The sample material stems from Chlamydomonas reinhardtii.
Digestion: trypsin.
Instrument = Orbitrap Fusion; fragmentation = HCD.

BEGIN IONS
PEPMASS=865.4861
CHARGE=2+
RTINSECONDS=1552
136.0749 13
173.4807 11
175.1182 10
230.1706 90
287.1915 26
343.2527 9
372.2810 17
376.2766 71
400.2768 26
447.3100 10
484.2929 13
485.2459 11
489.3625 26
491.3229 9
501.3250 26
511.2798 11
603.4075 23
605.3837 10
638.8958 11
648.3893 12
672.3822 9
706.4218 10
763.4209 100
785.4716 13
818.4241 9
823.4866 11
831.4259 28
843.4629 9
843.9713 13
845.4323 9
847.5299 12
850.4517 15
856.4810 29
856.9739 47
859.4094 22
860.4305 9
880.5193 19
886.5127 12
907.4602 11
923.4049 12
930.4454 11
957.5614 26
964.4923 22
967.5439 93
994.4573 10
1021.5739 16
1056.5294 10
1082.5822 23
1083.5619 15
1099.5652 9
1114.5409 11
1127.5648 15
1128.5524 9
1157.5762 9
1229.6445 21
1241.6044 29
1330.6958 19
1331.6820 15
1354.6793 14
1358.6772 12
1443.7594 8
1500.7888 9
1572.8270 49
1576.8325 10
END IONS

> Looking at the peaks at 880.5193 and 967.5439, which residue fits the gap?
The gap amounts to 87.0246; the matching residue is serine (S) at residue mass 87.0320.

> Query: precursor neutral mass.
1728.958 Da, the result of (m/z minus 1.00728) times 2.

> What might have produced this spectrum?
[TMT6plex]-GLTFDSGGYNLK[TMT6plex] - 90%

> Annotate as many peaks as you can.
{"136.0749": "imm(Y)", "230.1706": "whole tag", "287.1915": "b1+", "372.2810": "a2+", "376.2766": "y1+", "400.2768": "b2+", "489.3625": "y2+", "501.3250": "b3+", "603.4075": "y3+", "648.3893": "b4+", "763.4209": "b5+", "823.4866": "y5+", "850.4517": "b6+", "856.4810": "prec-H2O++", "856.9739": "prec-NH3++", "880.5193": "y6+", "907.4602": "b7+", "964.4923": "b8+", "967.5439": "y7+", "1082.5822": "y8+", "1099.5652": "a9+", "1127.5648": "b9+", "1229.6445": "y9+", "1241.6044": "b10+", "1330.6958": "y10+", "1354.6793": "b11+", "1443.7594": "y11+"}

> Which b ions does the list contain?
b1, b2, b3, b4, b5, b6, b7, b8, b9, b10 and b11.

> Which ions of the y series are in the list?
y1, y2, y3, y5, y6, y7, y8, y9, y10 and y11.

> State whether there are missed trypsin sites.
No missed sites.